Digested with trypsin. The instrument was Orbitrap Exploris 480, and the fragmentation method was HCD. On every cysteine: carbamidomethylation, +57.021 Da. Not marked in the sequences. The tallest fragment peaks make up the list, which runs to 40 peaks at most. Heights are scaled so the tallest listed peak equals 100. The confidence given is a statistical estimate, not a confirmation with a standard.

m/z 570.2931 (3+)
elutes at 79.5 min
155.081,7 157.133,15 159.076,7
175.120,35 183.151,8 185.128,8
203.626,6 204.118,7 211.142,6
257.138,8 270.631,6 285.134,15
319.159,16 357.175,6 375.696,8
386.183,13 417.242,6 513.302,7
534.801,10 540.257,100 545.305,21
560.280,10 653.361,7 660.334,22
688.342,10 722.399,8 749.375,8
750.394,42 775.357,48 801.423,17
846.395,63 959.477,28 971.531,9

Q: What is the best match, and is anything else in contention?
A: HFTPGPLLADDQLER, confident

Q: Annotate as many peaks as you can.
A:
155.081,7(int. PG) 157.133,15(int. LA-CO) 159.076,7(n/a)
175.120,35(y1) 183.151,8(n/a) 185.128,8(int. LA)
203.626,6(n/a) 204.118,7(n/a) 211.142,6(n/a)
257.138,8(a2) 270.631,6(b5(2+)) 285.134,15(b2)
319.159,16(b6(2+)) 357.175,6(int. DQL) 375.696,8(b7(2+))
386.183,13(b3) 417.242,6(y3) 513.302,7(n/a)
534.801,10(n/a) 540.257,100(b5) 545.305,21(y4)
560.280,10(n/a) 653.361,7(n/a) 660.334,22(y5)
688.342,10(n/a) 722.399,8(a7) 749.375,8(n/a)
750.394,42(b7) 775.357,48(y6) 801.423,17(n/a)
846.395,63(y7) 959.477,28(y8) 971.531,9(n/a)

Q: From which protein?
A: Cob(II)yrinic acid a,c-diamide reductase (BluB-like) (Rmet_2213, Q1LL84), residues 26 to 40.

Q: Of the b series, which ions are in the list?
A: b2, b3, b5, b6 and b7.

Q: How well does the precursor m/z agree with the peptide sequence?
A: Theory gives m/z 570.2933; the error is then -0.3 ppm.